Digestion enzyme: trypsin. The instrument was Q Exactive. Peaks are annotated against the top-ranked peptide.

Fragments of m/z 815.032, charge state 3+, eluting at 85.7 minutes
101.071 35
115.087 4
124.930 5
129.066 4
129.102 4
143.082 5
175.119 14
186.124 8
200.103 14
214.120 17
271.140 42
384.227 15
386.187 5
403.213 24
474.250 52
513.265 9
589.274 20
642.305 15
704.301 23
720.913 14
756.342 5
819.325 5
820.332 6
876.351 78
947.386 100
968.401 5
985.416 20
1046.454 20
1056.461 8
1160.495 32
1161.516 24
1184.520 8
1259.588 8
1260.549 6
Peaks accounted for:
  175.119 y1+
  403.213 y3+
  474.250 y4+
  589.274 y5+
  704.301 y6+
  819.325 y7+
  876.351 y8+
  947.386 y9+
  1046.454 y10+
  1160.495 y11+
  1259.588 y12+
  143.082 b2+
  271.140 b3+
  384.227 b4+
  513.265 b5+
  642.305 b6+
  756.342 b7+
  985.416 b10+
  1056.461 b11+
  1184.520 b12+
  386.187 y3-NH3+
  968.401 b10-NH3+
  115.087 a2+
  129.066 internal GA
  186.124 internal VN-CO
  200.103 internal AQ
  214.120 internal VN
  101.071 immonium Q
Candidate: AAQLEENDGGAQVNVAGDDDAPMR
Confidence: very strong
PTMs: none
Calculated monoisotopic mass: 2442.0717 Da
Intensity explained: 91%
Bond coverage: 19 of 23
Order taken from the database: D8-G10, P22-M23